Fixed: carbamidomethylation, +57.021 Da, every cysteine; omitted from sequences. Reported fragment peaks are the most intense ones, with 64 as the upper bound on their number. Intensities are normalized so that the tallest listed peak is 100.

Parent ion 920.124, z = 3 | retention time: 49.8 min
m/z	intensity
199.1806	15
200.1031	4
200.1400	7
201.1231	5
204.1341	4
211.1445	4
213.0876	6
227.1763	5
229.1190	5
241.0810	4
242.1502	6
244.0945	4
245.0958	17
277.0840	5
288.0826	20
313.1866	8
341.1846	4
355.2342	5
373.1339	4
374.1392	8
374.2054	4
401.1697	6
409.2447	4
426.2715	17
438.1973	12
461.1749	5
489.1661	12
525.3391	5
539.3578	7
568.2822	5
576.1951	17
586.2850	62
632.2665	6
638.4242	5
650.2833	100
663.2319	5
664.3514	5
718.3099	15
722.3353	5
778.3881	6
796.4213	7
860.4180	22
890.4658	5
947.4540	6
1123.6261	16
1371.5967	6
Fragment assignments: 199.1806 (a(2)), 200.1031 (internal QA), 201.1231 (internal IS), 204.1341 (y(2)), 211.1445 (internal PI), 213.0876 (internal PD), 227.1763 (b(2)), 229.1190 (internal VE), 242.1502 (internal LQ), 244.0945 (internal EN), 245.0958 (internal PM(ox)), 277.0840 (internal M(ox)E), 313.1866 (internal LQA), 355.2342 (b(3)), 373.1339 (internal EEN), 374.1392 (internal PM(ox)E), 374.2054 (y(4)-CH4SO), 409.2447 (b(4)-NH3), 426.2715 (b(4)), 438.1973 (y(4)), 489.1661 (internal PM(ox)ED), 539.3578 (b(5)), 576.1951 (internal PM(ox)EDS), 586.2850 (y(6)-CH4SO), 632.2665 (y(6)-H2O), 638.4242 (b(6)), 650.2833 (y(6)), 718.3099 (y(13)^2), 796.4213 (y(8)-CH4SO), 860.4180 (y(8)), 947.4540 (y(9)), 1123.6261 (b(10))
Interpretation: LLQALVEENIISPM(ox)EDSPIPDM(ox)SGK
Reliability: 99%
Lower-ranked matches: none in contention
Mods: oxidation on M14 and oxidation on M22
Calculated monoisotopic mass: 2757.3452 Da
Share of listed intensity explained: 83%
From protein: Transcriptional adapter 3 (TADA3, O75528)
Organism: Homo sapiens

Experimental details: This sample is of Homo sapiens origin. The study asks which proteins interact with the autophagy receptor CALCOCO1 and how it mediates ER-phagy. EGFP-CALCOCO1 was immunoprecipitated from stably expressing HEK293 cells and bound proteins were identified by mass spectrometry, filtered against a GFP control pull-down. Experimental condition: strain: Flp-In T-REx HEK293; material: cell lysate; genotype: stable expression of EGFP-CALCOCO1; treatment: bait: EGFP-CALCOCO1; extract: GFP immunoprecipitate. Digestion was done with trypsin. Spectra from Q Exactive, fragmentation method HCD.